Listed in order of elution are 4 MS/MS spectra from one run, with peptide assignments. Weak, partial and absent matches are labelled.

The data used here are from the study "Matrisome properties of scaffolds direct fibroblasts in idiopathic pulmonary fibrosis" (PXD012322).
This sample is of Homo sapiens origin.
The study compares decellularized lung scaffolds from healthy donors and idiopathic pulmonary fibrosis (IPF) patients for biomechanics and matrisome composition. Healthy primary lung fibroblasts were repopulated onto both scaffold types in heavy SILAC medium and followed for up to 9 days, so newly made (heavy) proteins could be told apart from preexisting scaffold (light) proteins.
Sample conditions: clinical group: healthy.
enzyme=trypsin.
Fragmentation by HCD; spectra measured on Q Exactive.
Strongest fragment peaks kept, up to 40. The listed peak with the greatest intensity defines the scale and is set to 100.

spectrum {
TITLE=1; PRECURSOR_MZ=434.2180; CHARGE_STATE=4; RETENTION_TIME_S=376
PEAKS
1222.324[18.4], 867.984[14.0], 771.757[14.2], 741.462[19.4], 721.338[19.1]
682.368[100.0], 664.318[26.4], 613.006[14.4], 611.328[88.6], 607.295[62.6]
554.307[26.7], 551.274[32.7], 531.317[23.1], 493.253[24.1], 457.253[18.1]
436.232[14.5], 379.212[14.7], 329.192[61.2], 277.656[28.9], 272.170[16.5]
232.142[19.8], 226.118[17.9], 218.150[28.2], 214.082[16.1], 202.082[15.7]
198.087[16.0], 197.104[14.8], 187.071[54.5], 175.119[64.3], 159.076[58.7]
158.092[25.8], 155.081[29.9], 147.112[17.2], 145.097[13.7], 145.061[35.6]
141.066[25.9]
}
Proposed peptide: TSFTSVSRSGGGGGGGFGR selected as M+3
Chance of being right: 90%
Theoretical neutral mass: 1729.8132 Da
Measured neutral mass: 1732.843 Da (M+3 peak)
Peak identities: [(158.09, "y1-NH3"), (175.12, "y1"), (202.08, "SGG internal"), (232.14, "y2"), (379.21, "y3"), (436.23, "y4"), (493.25, "y5"), (607.30, "y7"), (664.32, "y8"), (721.34, "y9")]

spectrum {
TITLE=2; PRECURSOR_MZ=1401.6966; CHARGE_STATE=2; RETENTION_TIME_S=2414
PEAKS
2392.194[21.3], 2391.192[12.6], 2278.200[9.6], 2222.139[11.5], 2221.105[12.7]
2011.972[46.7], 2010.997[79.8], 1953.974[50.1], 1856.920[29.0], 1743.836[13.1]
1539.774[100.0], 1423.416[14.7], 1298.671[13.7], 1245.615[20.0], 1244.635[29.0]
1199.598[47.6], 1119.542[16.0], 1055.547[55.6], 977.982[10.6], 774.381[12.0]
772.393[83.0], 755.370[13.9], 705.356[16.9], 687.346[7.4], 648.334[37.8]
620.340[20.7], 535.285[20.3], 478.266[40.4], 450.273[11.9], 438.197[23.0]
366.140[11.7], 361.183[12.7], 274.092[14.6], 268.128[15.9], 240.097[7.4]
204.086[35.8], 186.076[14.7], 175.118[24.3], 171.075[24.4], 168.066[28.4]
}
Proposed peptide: GSP[Oxidation]GPP[Oxidation]GPIGPP[Oxidation]GFP[Oxidation]GAVGSP[Oxidation]GLP[Oxidation]GLQGER
Chance of being right: 40%
Other possibilities: other (prob. 60%)
Measured neutral mass: 2801.379 Da
Peak identities: [(171.08, "P[Oxidation]G internal"), (175.12, "y1"), (240.10, "b3-H2O"), (268.13, "P[Oxidation]GP internal"), (361.18, "y3"), (438.20, "P[Oxidation]GPP[Oxidation]G internal"), (478.27, "PP[Oxidation]GPI internal"), (535.29, "PP[Oxidation]GPIG internal"), (705.36, "y15-NH3 2+"), (755.37, "y7-NH3"), (772.39, "y7"), (774.38, "b9-H2O"), (1055.55, "y10"), (1199.60, "y12"), (1244.64, "y26 2+"), (1298.67, "y13"), (1539.77, "y16"), (1856.92, "y19"), (1953.97, "y20"), (2011.00, "y21"), (2221.11, "y23"), (2391.19, "y25"), (2392.19, "y25 isotope")]

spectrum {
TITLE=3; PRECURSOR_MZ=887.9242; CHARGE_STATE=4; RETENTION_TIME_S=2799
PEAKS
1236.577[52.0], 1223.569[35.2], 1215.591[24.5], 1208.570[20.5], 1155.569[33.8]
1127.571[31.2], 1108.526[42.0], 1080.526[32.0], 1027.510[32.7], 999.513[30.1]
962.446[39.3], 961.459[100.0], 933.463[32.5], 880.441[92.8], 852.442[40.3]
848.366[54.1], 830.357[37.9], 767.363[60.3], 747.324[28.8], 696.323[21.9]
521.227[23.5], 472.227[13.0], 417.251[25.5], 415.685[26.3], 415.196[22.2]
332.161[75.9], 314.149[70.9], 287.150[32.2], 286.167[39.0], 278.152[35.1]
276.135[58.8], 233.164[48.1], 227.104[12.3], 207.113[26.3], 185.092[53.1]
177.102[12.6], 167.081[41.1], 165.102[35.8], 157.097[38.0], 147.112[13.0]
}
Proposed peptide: [Carbamidomethyl]-FRC[Carbamidomethyl]PETLFQPSFIGMESAGIHETTYNSIMK
Chance of being right: 40%
Other possibilities: other (prob. 60%)
Measured neutral mass: 3547.668 Da
Peak identities: [(147.11, "y1"), (177.10, "a1"), (278.15, "y2"), (314.15, "PSF-H2O internal"), (332.16, "PSF internal"), (415.69, "b6-H2O 2+"), (472.23, "b7-H2O 2+"), (521.23, "b3"), (747.32, "b5"), (767.36, "y14-H2O 2+"), (830.36, "b6-H2O"), (848.37, "b6"), (933.46, "a7"), (961.46, "b7"), (1080.53, "a8"), (1108.53, "b8"), (1223.57, "y10"), (1236.58, "b9")]

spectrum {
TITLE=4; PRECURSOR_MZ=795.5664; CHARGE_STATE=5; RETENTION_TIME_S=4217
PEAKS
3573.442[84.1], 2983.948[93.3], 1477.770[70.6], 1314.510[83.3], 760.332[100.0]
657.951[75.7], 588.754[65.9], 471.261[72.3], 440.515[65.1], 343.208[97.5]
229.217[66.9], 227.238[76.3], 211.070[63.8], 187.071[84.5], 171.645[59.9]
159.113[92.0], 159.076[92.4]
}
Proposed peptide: DAEEAISQTIDTIVDMIKNNVEQVC[Carbamidomethyl]C[Carbamidomethyl]SFEC[Carbamidomethyl]QPAR selected as M+3
Chance of being right: 45%
Other possibilities: other (prob. 55%)
Measured neutral mass: 3972.796 Da (M+3 peak)
Peak identities: [(159.08, "a2"), (187.07, "b2"), (343.21, "y3"), (471.26, "y4"), (760.33, "y6"), (1314.51, "y10")]